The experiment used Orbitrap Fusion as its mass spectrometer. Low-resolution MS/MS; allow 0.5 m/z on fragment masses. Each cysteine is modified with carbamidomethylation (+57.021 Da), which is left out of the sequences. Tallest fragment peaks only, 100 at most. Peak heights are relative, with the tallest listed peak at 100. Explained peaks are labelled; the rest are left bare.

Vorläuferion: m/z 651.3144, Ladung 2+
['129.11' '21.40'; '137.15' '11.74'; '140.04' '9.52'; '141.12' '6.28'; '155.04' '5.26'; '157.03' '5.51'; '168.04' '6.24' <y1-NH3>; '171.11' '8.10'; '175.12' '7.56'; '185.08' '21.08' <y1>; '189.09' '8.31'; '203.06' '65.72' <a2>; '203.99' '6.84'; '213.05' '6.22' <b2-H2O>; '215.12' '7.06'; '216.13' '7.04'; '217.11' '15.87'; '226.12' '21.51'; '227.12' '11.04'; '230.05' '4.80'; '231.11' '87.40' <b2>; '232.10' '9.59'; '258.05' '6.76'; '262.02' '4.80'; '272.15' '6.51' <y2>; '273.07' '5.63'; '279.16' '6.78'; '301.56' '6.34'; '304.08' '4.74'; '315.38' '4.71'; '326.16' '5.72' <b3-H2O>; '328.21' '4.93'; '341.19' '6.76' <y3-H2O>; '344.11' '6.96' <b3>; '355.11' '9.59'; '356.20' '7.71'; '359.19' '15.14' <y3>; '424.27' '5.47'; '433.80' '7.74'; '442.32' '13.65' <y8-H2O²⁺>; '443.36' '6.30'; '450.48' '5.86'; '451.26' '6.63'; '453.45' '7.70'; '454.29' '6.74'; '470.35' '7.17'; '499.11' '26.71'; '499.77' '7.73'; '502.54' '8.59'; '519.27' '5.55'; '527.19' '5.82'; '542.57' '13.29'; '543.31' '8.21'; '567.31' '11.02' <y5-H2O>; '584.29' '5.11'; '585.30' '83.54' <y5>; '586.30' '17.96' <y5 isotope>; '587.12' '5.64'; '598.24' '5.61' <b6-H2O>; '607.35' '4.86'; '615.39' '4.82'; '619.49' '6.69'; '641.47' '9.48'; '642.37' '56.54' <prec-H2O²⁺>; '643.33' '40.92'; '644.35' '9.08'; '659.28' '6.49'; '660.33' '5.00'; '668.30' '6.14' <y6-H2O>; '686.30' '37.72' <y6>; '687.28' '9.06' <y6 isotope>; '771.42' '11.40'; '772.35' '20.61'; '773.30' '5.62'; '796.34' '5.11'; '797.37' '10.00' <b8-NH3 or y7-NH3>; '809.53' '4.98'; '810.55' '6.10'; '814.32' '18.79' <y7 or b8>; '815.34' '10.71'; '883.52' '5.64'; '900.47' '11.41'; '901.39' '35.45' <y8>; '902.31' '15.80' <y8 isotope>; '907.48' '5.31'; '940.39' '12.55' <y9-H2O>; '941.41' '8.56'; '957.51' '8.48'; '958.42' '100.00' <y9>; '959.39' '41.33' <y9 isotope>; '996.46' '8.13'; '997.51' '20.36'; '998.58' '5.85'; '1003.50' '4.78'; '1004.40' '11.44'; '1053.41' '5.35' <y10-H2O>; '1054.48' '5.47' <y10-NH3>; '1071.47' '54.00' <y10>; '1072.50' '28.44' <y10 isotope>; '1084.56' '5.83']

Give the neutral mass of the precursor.
1300.614 Da. Working: subtract the proton mass 1.00728 from the m/z, then multiply by 2.

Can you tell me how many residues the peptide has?
Peptide length = 12 residues.

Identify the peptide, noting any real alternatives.
TELGSQTPESSR[Label:13C(6)15N(4)]
Est. probability: 0.99
Lower-ranked matches: -

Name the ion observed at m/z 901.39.
For m/z 901.39, the assignment is y8: the last 8 residues (SQTPESSR), charge 1+.